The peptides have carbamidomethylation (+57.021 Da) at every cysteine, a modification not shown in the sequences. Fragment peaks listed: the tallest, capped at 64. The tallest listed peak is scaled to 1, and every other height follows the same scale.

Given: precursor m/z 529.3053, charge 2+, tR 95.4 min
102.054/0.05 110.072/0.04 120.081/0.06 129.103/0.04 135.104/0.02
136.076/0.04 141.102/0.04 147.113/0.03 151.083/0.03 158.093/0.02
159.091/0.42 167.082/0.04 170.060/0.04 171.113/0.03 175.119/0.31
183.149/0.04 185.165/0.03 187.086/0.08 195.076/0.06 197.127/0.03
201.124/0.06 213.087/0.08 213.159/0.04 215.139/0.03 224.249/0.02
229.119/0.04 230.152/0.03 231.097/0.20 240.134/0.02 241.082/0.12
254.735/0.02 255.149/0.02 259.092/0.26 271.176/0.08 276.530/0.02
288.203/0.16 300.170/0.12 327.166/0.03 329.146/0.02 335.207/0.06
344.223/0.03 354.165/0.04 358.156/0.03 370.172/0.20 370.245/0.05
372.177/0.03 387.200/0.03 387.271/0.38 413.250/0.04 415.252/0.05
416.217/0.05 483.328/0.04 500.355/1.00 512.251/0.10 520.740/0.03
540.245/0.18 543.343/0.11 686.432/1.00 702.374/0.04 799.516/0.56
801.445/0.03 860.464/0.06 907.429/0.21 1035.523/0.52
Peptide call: EELWLVLR (99%)
Mods: none | Mass error: -0.7 ppm | Share of listed intensity explained: 67% | Bond coverage: 6 of 7 | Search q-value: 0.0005 | Protein match: non-specific serine/threonine protein kinase (g.40580, A0A1B6FXB6) | Observed mass: 1056.596 Da | Residues whose order the peaks leave open: none
Annotated peaks: 102.054 a1, 158.093 y1-NH3, 159.091 imm. W, 175.119 y1, 185.165 internal LV-CO, 213.159 internal LV, 231.097 a2, 241.082 b2-H2O, 259.092 b2, 271.176 y2-NH3, 288.203 y2, 300.170 internal LW, 335.207 y5-NH3²⁺, 354.165 b3-H2O, 370.245 y3-NH3, 372.177 b3, 387.271 y3, 483.328 y4-NH3, 500.355 y4, 540.245 b4-H2O, 686.432 y5, 799.516 y6

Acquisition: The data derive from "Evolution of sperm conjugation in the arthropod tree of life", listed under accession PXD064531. Recorded for this sample: organism: Cuerna striata; material: spermatostyles (pooled from several males); extract: SDS-PAGE gel slice, in-gel tryptic digest; fraction: gel slice 3. The proteins were cleaved with trypsin. MS/MS acquired on Orbitrap Fusion Lumos.